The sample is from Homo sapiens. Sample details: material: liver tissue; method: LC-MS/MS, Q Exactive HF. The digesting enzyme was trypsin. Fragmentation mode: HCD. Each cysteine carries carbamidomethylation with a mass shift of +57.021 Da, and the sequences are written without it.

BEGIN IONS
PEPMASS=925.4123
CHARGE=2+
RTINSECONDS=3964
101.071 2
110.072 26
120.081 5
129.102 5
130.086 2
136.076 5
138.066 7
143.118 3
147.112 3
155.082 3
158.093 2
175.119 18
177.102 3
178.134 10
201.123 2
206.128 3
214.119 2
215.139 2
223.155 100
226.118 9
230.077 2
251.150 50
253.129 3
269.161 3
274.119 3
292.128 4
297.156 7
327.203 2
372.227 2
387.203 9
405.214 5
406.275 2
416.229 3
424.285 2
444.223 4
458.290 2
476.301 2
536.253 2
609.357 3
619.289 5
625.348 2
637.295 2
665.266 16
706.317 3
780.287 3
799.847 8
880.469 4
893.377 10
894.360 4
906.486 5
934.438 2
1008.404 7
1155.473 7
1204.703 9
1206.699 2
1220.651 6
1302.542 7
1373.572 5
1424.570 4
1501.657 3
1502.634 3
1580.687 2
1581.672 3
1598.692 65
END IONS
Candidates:
- HIPGAAFFDIDQCSDR at M+1 90%
Modified residues: only the fixed ones
Molecular formula: C80H117N23O26S
Theoretical neutral mass: 1847.8261 Da
Bonds covered: 9 of 15
Protein's organism: Homo sapiens
Precursor neutral mass: 1848.810 Da (M+1 peak)
Fragment assignments: 101.071 Q immonium, 110.072 H immonium, 120.081 F immonium, 155.082 PG internal, 158.093 y1-17, 175.119 y1, 223.155 a2, 226.118 PGA internal, 251.150 b2, 297.156 PGAA internal, 444.223 PGAAF internal, 665.266 y5, 780.287 y6, 799.847 y14^2+, 893.377 y7, 1008.404 y8, 1155.473 y9, 1302.542 y10, 1373.572 y11, 1580.687 y14-18, 1581.672 y14-17, 1598.692 y14